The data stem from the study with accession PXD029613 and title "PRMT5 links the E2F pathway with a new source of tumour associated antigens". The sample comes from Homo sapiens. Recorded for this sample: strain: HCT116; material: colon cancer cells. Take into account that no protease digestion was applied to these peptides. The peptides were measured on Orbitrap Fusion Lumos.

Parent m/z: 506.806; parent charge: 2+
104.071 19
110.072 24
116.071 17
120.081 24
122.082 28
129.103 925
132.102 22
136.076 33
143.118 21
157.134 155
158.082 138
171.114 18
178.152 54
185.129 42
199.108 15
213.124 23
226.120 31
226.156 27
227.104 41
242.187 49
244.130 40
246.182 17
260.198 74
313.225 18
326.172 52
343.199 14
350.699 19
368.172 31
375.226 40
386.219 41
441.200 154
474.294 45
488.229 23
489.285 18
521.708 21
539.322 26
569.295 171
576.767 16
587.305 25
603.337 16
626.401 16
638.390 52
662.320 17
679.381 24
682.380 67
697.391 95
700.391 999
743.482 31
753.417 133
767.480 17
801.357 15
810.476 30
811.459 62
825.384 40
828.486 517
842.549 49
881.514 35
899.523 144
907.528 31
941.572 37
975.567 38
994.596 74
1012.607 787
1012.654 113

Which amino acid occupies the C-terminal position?
Leucine or isoleucine, written L/I.

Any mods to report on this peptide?
Negative.

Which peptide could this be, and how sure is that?
ALKPEVDKL [very high]

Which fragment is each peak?
132.10 y1, 157.13 a2, 185.13 b2, 242.19 y2-H2O, 260.20 y2, 313.23 b3, 326.17 internal PEV, 343.20 internal VDK, 350.70 y6(2+), 375.23 y3, 441.20 internal PEVD, 474.29 y4, 539.32 b5, 569.30 internal PEVDK, 603.34 y5, 638.39 b6, 682.38 y6-H2O, 700.39 y6, 753.42 b7, 810.48 y7-H2O, 811.46 y7-NH3, 828.49 y7, 881.51 b8, 941.57 y8, 1012.61 prec